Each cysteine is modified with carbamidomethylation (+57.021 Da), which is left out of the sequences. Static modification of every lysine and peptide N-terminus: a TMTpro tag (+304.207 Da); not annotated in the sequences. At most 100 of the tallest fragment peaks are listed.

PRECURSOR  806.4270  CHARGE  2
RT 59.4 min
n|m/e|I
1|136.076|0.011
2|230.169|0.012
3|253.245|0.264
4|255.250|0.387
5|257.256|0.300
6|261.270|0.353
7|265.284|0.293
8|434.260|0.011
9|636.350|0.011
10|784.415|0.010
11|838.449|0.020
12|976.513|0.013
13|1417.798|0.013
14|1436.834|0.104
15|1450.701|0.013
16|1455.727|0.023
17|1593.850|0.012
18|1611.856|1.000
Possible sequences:
  ETTTTYCK	0.90
Modifications: only the fixed ones | Calculated mass: 1610.8471 Da | Precursor error: -4.7 ppm | Explained intensity: 37% | Cleavages seen: 3 of 7 | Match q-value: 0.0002 | Neutral mass: 1610.839 Da | Order taken from the database: Y6-K8
Peaks accounted for:
136.076 → immonium Y
434.260 → b1
636.350 → b3
838.449 → b5
976.513 → y5
1611.856 → precursor

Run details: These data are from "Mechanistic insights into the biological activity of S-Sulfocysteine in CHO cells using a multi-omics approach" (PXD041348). The material is from Cricetulus griseus. Conditions of this sample: run type: fraction series; strain: CHO-K1 GS; material: cells; extract: tryptic peptides, high pH reversed-phase fraction; fraction: fraction 2. The digest was prepared with trypsin. Instrument of acquisition: timsTOF Pro.